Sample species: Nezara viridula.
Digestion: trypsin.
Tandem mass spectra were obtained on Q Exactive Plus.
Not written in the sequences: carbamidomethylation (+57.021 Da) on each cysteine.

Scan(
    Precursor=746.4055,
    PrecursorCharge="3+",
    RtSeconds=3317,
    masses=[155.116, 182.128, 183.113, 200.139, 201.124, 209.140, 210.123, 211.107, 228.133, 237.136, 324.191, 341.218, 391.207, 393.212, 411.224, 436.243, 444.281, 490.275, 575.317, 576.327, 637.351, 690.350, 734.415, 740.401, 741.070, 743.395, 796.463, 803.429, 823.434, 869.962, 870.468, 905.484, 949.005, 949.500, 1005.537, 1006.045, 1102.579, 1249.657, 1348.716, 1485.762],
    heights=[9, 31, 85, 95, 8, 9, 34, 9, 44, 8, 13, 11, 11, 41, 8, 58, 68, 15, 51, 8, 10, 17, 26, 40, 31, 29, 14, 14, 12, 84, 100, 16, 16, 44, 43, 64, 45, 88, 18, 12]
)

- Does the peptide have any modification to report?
  None.

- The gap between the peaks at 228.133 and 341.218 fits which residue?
  Gap 113.085: leucine or isoleucine (L/I), residue mass 113.084.

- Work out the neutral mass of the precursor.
  2236.195 Da, the result of (m/z minus 1.00728) times 3.

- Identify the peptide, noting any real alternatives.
  QVLSAPGVHVFGELLDMPSIK
Estimated confidence: 99%

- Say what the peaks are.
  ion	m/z
int. LS-H2O	183.113
a2	200.139
int. LS	201.124
int. VH-CO	209.140
b2-H2O	210.123
b2-NH3	211.107
b2	228.133
int. VH	237.136
b3-NH3	324.191
b3	341.218
int. PGVH	391.207
y7-H2O++	393.212
b4-NH3	411.224
b9-H2O++	436.243
y4	444.281
int. PGVHV	490.275
y5	575.317
y6	690.350
b8-H2O	734.415
p-H2O+++	740.401
y13++	743.395
y7	803.429
b16-NH3++	823.434
y16++	869.962
y16++ 13C	870.468
y17++	905.484
y18++	949.005
y19++	1005.537
y19++ 13C	1006.045
y10	1102.579
y11	1249.657
y12	1348.716
y13	1485.762

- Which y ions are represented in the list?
  y4, y5, y6, y7, y10, y11, y12, y13, y16, y17, y18 and y19.

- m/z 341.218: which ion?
  m/z 341.218 is due to b3, that is, the first 3 residues (QVL), charge 1+.

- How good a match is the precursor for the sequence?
  The expected m/z is 746.4048, making the error +0.9 ppm.

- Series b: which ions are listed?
  b2 and b3.